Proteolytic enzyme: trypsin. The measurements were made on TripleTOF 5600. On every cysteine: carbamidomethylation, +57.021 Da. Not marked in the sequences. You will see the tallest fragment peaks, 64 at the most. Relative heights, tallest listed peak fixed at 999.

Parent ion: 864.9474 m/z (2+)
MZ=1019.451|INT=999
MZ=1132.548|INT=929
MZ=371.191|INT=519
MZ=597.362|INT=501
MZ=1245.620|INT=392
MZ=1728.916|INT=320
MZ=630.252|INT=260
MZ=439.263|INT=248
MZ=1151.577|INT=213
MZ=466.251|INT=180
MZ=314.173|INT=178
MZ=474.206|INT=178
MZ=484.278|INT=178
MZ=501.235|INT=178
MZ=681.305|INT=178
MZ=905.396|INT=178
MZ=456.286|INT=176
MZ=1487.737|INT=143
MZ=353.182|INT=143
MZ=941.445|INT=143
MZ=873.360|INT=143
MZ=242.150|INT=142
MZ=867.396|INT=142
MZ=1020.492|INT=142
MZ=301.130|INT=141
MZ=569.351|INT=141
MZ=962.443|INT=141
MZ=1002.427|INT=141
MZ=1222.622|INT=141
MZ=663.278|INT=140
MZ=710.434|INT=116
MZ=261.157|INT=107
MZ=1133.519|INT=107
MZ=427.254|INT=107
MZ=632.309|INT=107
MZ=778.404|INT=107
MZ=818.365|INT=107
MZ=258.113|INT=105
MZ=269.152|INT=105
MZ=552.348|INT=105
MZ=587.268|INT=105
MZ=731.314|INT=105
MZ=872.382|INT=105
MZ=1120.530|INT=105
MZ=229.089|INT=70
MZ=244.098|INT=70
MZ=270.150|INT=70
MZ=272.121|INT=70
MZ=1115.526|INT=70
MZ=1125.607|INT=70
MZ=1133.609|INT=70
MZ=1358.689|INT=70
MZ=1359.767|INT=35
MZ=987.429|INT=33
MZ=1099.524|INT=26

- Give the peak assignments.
  261.157 y2 +NK, 818.365 y6, 905.396 y7 +S, 962.443 y8 +G, 1019.451 y9 +G, 1132.548 y10 +I, 1245.620 y11 +L, 1358.689 y12 +L, 1487.737 y13 +E, 242.150 b3 +GIA, 371.191 b4 +E, 484.278 b5 +L, 597.362 b6 +L, 710.434 b7 +I, 501.235 y4-NH3, 1002.427 y9-NH3, 1115.526 y10-NH3, 353.182 b4-H2O, 301.130 int HY, 427.254 int IAEL

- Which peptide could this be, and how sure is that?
  GIAELLIGGSHYQENK (near certain, 99%)

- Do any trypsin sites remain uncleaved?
  Missed sites: 0.

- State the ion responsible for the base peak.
  m/z 1019.451 corresponds to y9, i.e. the last 9 residues (GGSHYQENK), charge 1+.

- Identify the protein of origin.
  Collagen, type VI, alpha 1 (A0A8K9XUV1), residues 131 to 146; the same sequence is also encoded elsewhere (other genes: 3).